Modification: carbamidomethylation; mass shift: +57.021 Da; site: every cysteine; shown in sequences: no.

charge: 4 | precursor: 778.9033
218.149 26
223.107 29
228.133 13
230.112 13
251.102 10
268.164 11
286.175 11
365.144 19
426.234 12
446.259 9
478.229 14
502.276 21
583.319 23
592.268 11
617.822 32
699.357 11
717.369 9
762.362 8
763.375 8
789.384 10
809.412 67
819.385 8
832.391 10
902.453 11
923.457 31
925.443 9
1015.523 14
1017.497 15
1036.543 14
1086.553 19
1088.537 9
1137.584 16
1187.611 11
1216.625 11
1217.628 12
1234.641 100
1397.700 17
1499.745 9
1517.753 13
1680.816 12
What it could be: {"VVSYNLLSSHLATTTQYPTLNPEHLDAK": 0.90}
Modifications: none | Elemental formula: C139H218N36O45 | Theoretical neutral mass: 3111.5877 Da | Error: -1.2 ppm | Matched intensity: 75% | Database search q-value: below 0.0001 | Taxon: Phaeodactylum tricornutum | Measured neutral mass: 3111.584 Da
Ion assignments: 1234.641 is y11; 809.412 is y7; 617.822 is y11++; 923.457 is y8; 223.107 is internal SY-CO; 218.149 is y2; 583.319 is y5; 365.144 is internal SYN; 1397.700 is y12; 1137.584 is y10; 478.229 is internal SYNL; 1036.543 is y9; 230.112 is internal TQ; 228.133 is internal NL; 426.234 is internal PTLN; 1217.628 is y11-H2O iso1; 1216.625 is y11-H2O; 286.175 is b3; 268.164 is b3-H2O; 592.268 is internal PEHLD; 699.357 is y12++; 251.102 is internal SY; 717.369 is y19+++; 446.259 is y4; 763.375 is y13++

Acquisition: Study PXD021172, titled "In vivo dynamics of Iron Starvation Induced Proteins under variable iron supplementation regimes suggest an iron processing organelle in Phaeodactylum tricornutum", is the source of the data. Organism(s): Phaeodactylum tricornutum. Recorded for this sample: material: cells. The digesting enzyme was trypsin. MS instrument: Q Exactive Plus.